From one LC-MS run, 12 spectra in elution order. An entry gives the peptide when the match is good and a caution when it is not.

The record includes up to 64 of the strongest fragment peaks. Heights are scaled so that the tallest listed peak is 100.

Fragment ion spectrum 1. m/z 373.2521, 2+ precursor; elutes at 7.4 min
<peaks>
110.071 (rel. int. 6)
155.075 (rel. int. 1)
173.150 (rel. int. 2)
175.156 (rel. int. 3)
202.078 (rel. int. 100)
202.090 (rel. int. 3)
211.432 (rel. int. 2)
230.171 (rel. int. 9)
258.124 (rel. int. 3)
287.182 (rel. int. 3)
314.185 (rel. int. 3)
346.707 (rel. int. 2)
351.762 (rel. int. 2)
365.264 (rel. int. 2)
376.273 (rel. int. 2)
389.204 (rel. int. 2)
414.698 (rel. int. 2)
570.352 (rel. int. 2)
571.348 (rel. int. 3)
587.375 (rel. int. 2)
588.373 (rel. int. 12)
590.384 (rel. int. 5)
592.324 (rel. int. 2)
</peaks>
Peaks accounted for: none made
Peptide: unidentified

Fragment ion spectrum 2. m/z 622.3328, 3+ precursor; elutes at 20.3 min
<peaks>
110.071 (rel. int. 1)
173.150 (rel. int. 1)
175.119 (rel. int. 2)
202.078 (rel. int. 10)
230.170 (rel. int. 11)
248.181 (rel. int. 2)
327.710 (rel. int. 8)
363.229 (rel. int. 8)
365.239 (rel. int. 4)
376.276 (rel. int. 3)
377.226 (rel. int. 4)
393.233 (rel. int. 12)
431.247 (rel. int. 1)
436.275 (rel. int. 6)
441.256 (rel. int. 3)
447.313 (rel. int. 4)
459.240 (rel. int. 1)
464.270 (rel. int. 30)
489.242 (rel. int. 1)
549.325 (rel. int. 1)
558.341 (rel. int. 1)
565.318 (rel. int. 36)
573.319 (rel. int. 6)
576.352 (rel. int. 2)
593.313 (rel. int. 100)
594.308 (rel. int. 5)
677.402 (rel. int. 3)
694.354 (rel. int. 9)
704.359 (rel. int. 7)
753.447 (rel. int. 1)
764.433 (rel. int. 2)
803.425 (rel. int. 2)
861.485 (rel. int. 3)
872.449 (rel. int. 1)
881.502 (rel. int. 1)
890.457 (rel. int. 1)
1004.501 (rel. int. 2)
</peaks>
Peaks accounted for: 230.170 is tag ion | 704.359 is b5 | 573.319 is b4 | 447.313 is y2 | 677.402 is y4 | 861.485 is y6 | 376.276 is y1 | 803.425 is b6 | 1004.501 is b8 | 576.352 is y3 | 764.433 is y5 | 890.457 is b7 | 872.449 is b7-H2O | 431.247 is y6 2+ | 558.341 is y3-H2O
Peptide: (+229.16)-NASAMVSNPSTEAK(+229.16) (90%)
Molecular formula: C72[13C]8H135N19[15N]2O27S
Bonds covered: 10 of 13
Residues whose order the peaks leave open: N1-A4

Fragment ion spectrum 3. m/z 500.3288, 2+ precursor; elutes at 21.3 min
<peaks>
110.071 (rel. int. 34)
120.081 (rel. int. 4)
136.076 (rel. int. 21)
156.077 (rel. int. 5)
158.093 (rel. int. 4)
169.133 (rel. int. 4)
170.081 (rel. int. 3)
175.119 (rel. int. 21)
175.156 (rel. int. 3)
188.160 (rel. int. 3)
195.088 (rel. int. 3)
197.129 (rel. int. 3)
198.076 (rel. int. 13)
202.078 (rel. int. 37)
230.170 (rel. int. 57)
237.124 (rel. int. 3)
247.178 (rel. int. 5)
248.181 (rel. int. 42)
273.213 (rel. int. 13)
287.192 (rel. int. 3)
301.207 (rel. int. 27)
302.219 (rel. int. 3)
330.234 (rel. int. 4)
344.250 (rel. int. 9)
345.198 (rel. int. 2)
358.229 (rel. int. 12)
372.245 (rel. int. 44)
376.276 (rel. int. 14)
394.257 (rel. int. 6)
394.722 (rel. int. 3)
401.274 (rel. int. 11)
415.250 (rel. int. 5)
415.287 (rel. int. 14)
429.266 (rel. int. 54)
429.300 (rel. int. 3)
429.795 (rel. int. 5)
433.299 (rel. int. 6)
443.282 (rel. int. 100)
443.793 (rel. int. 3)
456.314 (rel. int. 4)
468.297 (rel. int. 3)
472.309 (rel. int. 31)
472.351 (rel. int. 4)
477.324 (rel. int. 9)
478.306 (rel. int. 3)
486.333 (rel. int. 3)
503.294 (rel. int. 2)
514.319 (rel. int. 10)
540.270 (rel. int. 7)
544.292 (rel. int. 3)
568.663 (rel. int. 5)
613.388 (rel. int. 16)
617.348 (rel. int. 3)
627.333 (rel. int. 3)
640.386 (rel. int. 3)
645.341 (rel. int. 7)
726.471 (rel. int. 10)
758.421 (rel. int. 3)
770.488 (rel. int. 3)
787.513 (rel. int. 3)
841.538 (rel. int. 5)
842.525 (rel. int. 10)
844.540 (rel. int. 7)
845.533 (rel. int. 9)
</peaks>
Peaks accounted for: 230.170 is tag ion | 175.119 is y1 | 613.388 is b4 | 726.471 is b5 | 514.319 is b3 | 415.250 is b2 | 158.093 is y1-NH3 | 287.192 is b1
Peptide: (+229.16)-GQVVLVR (75%)

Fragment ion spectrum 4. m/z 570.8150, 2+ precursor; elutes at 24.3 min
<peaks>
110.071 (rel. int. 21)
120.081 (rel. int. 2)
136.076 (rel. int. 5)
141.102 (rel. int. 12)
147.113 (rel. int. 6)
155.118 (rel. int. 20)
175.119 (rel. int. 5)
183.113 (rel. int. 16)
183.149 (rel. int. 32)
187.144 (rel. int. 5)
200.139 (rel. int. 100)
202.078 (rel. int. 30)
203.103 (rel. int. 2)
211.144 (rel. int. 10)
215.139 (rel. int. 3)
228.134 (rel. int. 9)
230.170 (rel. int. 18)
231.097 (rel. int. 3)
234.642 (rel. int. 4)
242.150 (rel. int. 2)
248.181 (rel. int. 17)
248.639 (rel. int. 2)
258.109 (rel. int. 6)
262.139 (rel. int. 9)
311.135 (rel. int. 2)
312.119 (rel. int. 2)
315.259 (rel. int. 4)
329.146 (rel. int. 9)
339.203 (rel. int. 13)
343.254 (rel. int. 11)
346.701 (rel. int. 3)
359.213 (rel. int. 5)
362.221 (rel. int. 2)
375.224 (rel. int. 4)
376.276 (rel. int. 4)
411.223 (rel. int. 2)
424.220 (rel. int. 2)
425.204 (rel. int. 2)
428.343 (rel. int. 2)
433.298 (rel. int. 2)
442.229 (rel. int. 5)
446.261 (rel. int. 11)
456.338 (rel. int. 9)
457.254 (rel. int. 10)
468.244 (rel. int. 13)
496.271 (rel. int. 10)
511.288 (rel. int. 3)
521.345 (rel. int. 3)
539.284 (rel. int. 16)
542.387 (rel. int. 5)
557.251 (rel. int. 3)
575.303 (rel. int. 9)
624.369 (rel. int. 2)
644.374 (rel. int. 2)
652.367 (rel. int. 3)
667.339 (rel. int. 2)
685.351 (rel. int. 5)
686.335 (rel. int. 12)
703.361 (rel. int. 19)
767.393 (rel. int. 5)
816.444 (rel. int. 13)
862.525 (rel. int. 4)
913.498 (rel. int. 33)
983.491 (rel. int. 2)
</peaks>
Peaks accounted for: none made
Peptide: unassigned

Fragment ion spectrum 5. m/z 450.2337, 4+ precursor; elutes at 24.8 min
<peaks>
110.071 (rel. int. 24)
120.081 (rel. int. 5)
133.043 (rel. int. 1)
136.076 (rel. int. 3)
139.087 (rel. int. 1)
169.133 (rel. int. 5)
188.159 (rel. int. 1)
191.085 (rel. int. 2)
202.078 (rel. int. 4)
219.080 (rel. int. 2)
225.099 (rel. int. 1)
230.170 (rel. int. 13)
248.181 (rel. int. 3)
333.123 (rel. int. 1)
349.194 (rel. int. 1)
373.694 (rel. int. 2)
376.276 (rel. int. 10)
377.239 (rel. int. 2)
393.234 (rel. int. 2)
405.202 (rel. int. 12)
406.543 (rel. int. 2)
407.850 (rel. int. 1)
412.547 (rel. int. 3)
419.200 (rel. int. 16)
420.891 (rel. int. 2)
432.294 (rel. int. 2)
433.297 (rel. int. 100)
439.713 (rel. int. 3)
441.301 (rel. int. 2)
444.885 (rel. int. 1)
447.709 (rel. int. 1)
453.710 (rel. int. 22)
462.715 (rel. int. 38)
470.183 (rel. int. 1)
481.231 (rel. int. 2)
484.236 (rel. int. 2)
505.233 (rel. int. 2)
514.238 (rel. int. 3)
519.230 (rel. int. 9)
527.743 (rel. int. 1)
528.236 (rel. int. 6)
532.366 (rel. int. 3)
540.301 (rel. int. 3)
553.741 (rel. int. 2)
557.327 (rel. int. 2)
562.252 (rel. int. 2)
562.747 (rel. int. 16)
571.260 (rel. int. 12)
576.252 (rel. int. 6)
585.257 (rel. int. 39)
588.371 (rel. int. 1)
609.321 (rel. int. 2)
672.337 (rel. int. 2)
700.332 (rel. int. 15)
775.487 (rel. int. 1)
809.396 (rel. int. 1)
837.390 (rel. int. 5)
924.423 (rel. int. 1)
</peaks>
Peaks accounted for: 433.297 is y2 | 585.257 is b7 2+ | 462.715 is b5 2+ | 110.071 is Imm-H | 453.710 is b5-H2O 2+ | 419.200 is b4 2+ | 700.332 is b3 | 230.170 is tag ion | 376.276 is y1 | 519.230 is b6-H2O 2+ | 528.236 is b6 2+ | 576.252 is b7-H2O 2+ | 120.081 is Imm-F | 837.390 is b4 | 532.366 is y3 | 540.301 is b2 | 136.076 is Imm-Y | 377.239 is b1 | 672.337 is a3 | 191.085 is SM-CO internal | 219.080 is SM internal | 809.396 is a4 | 470.183 is HSMN internal | 333.123 is SMN internal | 225.099 is HS internal | 133.043 is Imm-C(cam) | 924.423 is b5
Peptide: (+229.16)-FYC(+57.02)HSMNPVGK(+229.16) (98%)
Molecular formula: C75[13C]8H126N18[15N]2O20S2
Bonds covered: 10 of 10
Residues whose order the peaks leave open: none

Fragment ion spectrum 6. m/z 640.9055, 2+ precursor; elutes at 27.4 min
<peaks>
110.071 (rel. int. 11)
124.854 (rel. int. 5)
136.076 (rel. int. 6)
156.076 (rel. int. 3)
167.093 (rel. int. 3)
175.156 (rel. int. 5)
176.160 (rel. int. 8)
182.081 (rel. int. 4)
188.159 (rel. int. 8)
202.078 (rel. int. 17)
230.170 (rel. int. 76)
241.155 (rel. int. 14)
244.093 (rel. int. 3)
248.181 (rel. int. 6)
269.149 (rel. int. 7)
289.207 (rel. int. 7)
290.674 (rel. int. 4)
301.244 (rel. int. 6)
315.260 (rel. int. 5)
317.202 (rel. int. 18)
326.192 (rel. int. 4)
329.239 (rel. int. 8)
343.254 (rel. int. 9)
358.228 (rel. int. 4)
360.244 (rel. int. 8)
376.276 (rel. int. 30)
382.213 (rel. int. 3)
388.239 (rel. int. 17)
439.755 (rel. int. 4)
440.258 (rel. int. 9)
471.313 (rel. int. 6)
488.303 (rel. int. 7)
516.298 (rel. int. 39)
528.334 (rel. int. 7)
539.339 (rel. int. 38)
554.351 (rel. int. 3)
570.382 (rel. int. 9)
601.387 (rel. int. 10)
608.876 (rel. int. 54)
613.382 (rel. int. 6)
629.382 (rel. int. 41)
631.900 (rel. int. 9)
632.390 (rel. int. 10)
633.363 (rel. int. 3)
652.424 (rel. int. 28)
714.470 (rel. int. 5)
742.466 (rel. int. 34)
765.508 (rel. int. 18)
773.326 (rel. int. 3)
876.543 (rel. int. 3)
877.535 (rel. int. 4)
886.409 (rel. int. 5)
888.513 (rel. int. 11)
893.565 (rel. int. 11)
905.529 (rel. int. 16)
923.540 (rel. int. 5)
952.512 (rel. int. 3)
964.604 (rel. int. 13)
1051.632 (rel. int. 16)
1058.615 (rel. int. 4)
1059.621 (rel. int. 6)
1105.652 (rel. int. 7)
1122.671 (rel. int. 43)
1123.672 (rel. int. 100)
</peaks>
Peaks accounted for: 230.170 is tag ion | 629.382 is b4 | 516.298 is b3 | 539.339 is y2 | 742.466 is b5 | 376.276 is y1 | 652.424 is y3 | 317.202 is b1 | 765.508 is y4 | 388.239 is b2 | 905.529 is b6 | 964.604 is y6 | 893.565 is y5 | 601.387 is a4 | 632.390 is parent-NH3 2+ | 631.900 is parent-H2O 2+ | 360.244 is a2 | 488.303 is a3 | 289.207 is a1 | 136.076 is Imm-Y | 714.470 is a5 | 877.535 is a6 | 876.543 is y5-NH3
Peptide: (+229.16)-SAQLLYK(+229.16) (85%)
Molecular formula: C54[13C]8H103N11[15N]2O15
Bonds covered: 6 of 6
Residues whose order the peaks leave open: none

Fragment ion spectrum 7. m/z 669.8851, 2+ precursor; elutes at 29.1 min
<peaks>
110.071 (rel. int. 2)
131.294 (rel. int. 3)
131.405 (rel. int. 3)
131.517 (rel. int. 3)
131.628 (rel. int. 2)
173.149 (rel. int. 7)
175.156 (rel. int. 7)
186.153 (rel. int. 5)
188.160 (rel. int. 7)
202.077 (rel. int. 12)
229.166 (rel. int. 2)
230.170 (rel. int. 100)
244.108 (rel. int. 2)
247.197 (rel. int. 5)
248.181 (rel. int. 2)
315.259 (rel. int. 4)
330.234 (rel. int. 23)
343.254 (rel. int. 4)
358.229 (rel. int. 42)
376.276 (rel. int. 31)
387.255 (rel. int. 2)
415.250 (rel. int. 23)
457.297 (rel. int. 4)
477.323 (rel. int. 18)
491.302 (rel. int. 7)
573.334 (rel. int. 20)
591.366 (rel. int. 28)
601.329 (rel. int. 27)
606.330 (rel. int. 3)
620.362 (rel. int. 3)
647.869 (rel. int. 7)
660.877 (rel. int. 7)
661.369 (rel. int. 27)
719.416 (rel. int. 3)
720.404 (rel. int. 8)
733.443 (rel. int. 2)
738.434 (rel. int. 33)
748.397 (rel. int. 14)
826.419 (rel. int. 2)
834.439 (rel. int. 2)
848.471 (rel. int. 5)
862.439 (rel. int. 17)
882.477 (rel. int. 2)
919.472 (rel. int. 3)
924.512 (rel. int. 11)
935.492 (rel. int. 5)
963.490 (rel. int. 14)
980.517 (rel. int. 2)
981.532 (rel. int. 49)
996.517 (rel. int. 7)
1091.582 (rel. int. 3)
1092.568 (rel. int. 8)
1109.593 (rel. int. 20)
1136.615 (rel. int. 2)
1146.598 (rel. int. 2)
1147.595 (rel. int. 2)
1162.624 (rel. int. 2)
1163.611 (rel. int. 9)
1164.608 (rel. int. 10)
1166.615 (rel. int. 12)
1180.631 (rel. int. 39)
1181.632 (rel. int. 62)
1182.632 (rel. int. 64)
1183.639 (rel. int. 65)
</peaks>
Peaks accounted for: 230.170 is tag ion | 981.532 is y6 | 358.229 is b1 | 738.434 is y4 | 376.276 is y1 | 591.366 is y3 | 601.329 is b3 | 661.369 is parent-NH3 2+ | 415.250 is b2 | 330.234 is a1 | 573.334 is a3 | 477.323 is y2 | 862.439 is b5 | 748.397 is b4 | 963.490 is b6 | 924.512 is y5 | 720.404 is a4 | 660.877 is parent-H2O 2+ | 935.492 is a6 | 387.255 is a2 | 244.108 is GW internal
Peptide: (+229.16)-QGWFNTK(+229.16) (85%)
Molecular formula: C57[13C]8H97N13[15N]2O15
Bonds covered: 6 of 6
Residues whose order the peaks leave open: none

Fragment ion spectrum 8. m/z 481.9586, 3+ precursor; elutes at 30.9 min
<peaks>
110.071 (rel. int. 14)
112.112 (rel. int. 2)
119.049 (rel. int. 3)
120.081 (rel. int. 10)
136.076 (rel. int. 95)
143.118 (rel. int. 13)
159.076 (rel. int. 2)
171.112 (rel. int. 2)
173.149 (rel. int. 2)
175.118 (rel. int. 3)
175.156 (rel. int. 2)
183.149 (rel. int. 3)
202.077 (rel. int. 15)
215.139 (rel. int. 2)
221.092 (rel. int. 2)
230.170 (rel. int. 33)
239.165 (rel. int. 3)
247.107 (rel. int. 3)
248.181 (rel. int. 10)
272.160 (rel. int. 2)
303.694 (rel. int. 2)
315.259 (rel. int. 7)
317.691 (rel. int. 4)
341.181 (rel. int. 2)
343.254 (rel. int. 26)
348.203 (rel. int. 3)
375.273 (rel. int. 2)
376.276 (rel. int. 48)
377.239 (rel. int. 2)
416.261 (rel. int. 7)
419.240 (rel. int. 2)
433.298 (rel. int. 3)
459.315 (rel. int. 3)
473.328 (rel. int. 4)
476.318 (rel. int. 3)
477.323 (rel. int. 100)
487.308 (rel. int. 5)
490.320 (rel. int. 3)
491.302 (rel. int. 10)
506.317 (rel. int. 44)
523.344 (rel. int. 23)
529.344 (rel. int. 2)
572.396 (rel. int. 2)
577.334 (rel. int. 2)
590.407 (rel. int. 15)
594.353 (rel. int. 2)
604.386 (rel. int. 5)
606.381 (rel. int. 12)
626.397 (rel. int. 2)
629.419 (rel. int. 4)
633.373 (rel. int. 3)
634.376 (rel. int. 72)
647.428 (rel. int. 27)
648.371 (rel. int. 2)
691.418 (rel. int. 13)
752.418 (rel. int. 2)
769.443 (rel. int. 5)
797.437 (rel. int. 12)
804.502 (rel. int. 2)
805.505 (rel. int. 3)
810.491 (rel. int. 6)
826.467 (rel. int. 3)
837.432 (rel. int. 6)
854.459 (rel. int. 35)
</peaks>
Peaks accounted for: 477.323 is y2 | 136.076 is Imm-Y | 634.376 is b3 | 376.276 is y1 | 506.317 is b2 | 854.459 is b5 | 230.170 is tag ion | 647.428 is y4 | 343.254 is b1 | 590.407 is y3 | 143.118 is GI-CO internal | 797.437 is b4 | 606.381 is a3 | 315.259 is a1 | 837.432 is b5-NH3 | 810.491 is y5 | 769.443 is a4 | 629.419 is y4-H2O | 459.315 is y2-H2O | 826.467 is a5 | 239.165 is y2 2+ | 171.112 is GI internal | 272.160 is GIT internal | 221.092 is YG internal | 572.396 is y3-H2O | 215.139 is IT internal
Peptide: (+229.16)-LYQYGITK(+229.16) (98%)
Molecular formula: C63[13C]8H112N12[15N]2O17
Bonds covered: 7 of 7
Residues whose order the peaks leave open: none

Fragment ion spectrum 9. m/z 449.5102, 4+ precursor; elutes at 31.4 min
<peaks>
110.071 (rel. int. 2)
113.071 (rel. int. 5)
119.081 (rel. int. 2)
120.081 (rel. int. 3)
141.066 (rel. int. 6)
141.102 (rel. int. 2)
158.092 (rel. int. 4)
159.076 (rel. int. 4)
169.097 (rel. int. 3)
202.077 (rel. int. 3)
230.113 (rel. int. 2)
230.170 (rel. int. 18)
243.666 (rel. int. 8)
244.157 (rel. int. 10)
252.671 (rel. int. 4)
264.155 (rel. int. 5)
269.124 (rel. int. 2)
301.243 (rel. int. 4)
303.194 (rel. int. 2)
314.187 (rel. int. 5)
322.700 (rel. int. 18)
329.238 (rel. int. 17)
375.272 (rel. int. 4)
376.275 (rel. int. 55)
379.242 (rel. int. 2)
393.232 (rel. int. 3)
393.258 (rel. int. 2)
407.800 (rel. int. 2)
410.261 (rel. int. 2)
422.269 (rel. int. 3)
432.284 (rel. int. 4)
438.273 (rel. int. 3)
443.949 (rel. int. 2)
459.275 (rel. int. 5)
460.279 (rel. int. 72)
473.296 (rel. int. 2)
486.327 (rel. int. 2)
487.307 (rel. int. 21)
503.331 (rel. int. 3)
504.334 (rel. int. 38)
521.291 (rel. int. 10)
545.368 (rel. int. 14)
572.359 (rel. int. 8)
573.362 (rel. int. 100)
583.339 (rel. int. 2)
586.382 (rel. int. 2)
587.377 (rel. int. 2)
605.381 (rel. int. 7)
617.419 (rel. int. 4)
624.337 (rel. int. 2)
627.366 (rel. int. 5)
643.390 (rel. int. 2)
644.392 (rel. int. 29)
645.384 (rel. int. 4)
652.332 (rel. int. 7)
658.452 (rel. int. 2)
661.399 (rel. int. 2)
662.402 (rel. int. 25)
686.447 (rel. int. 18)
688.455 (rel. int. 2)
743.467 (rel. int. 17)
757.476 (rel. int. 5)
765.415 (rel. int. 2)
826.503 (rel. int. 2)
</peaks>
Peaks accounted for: 376.275 is y1 | 504.334 is y2 | 230.170 is tag ion | 521.291 is b2 | 244.157 is y2-NH3 2+ | 652.332 is b3 | 617.419 is y3 | 252.671 is y2 2+ | 393.232 is b1 | 486.327 is y2-H2O | 393.258 is y5 2+ | 688.455 is y4 | 624.337 is a3 | 765.415 is b4
Peptide: (+229.16)-YQMIGTSPALQK(+229.16) (99%)
Molecular formula: C75[13C]8H137N17[15N]2O22S
Bonds covered: 9 of 11
Residues whose order the peaks leave open: G5-S7

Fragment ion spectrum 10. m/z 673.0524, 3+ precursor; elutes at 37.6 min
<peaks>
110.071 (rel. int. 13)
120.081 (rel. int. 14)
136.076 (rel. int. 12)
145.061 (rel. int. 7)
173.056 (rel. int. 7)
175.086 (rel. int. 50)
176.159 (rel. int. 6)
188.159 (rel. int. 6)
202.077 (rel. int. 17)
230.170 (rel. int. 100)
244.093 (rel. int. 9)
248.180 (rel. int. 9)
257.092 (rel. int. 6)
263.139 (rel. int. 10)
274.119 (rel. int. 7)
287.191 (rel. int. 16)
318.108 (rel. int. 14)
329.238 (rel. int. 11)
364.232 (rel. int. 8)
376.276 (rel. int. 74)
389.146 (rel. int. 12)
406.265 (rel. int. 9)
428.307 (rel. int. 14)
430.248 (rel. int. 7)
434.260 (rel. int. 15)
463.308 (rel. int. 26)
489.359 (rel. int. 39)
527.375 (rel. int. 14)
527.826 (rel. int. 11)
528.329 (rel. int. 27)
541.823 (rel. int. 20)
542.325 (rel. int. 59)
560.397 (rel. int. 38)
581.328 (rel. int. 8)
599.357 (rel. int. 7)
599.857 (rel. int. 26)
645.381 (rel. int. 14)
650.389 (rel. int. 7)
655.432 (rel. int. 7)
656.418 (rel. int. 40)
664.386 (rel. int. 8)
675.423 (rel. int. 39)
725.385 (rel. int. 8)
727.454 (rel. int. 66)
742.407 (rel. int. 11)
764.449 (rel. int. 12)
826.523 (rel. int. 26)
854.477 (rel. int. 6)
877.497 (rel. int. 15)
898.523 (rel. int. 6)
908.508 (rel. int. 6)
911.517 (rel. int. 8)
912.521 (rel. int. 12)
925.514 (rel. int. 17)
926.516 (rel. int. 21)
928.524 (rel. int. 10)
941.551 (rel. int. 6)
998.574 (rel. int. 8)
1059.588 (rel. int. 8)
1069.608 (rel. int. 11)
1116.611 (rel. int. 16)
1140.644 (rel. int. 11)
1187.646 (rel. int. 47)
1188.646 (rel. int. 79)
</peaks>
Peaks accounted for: none made
Peptide: unidentified

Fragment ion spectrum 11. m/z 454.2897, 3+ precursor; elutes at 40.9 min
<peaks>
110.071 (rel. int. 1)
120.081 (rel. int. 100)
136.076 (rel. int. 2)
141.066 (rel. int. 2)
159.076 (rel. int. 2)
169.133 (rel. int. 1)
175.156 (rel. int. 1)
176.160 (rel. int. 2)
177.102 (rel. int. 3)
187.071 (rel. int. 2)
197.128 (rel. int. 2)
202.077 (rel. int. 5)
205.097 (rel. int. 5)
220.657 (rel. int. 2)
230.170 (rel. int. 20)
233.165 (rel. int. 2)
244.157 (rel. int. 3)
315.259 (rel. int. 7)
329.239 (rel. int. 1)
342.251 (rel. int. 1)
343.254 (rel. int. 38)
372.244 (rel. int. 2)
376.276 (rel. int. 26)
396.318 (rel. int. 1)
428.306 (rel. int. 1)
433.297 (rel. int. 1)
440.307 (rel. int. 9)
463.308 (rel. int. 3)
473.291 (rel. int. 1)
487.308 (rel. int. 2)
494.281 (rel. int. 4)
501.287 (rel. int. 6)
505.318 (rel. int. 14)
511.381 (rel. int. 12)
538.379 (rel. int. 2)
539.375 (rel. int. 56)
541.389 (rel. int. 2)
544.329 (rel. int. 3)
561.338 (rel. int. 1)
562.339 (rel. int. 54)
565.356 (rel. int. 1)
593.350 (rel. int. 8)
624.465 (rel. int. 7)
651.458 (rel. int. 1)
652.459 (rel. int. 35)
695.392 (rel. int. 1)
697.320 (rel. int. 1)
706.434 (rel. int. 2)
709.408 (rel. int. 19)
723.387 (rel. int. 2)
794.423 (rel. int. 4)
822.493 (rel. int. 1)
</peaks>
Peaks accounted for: 120.081 is Imm-F | 539.375 is b3 | 562.339 is y3 | 343.254 is b1 | 652.459 is b4 | 376.276 is y1 | 230.170 is tag ion | 709.408 is y4 | 505.318 is y2 | 511.381 is a3 | 440.307 is b2 | 624.465 is a4 | 315.259 is a1 | 205.097 is FG internal | 544.329 is y3-H2O | 244.157 is y2-H2O 2+ | 177.102 is FG-CO internal | 159.076 is GE-CO internal | 487.308 is y2-H2O | 187.071 is GE internal | 197.128 is PV internal | 822.493 is y5 | 169.133 is PV-CO internal
Peptide: (+229.16)-LPVLFGEK(+229.16) (95%)
Molecular formula: C60[13C]8H111N11[15N]2O15
Bonds covered: 7 of 7
Residues whose order the peaks leave open: none

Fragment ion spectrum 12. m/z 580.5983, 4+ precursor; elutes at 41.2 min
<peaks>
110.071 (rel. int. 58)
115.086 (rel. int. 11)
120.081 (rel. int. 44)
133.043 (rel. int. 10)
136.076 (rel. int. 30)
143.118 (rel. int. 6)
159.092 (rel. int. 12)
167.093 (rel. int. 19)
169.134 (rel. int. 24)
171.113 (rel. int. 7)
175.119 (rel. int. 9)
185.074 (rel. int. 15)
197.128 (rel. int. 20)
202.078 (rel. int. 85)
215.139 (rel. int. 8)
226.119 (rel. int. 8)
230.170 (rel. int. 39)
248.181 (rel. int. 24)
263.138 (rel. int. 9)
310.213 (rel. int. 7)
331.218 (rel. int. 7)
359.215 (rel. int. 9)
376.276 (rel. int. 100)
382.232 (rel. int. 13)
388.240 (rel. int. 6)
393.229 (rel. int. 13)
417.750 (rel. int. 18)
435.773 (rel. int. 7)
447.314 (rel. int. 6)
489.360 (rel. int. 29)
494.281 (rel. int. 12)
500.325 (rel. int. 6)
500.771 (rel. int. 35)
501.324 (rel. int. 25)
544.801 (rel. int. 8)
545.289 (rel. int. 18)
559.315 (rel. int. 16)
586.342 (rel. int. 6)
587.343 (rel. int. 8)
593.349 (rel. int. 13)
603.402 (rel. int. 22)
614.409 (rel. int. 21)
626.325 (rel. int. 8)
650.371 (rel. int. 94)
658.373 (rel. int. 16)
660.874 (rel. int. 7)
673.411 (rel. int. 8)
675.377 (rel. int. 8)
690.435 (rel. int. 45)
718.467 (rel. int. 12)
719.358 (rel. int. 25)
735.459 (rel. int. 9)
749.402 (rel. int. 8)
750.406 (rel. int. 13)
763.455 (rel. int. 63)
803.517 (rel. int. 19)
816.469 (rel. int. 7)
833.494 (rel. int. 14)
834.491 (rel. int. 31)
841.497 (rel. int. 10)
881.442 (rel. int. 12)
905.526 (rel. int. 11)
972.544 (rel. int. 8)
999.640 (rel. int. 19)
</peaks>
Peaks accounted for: 376.276 is y1 | 650.371 is b4 | 763.455 is b5 | 690.435 is y4 | 230.170 is tag ion | 834.491 is b6 | 136.076 is Imm-Y | 489.360 is y2 | 603.402 is y3 | 803.517 is y5 | 999.640 is y7 | 593.349 is b3 | 494.281 is b2 | 905.526 is b7 | 735.459 is a5 | 673.411 is y4-NH3 | 310.213 is PVL internal | 331.218 is b1 | 500.325 is y7 2+
Peptide: (+229.16)-TYVGLAAGSGITPVLSNIK(+229.16) (99%)
Molecular formula: C100[13C]8H181N23[15N]2O30
Bonds covered: 13 of 18
Residues whose order the peaks leave open: G8-T12, P13-V14

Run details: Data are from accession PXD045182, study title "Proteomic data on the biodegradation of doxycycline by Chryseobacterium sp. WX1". The sample derives from Chryseobacterium sp. P567. Recorded for this sample: strain: WX1; material: cells; time: 24 h; medium: doxycycline degradation medium. Protease used: trypsin. Setup: Orbitrap Exploris 480, HCD.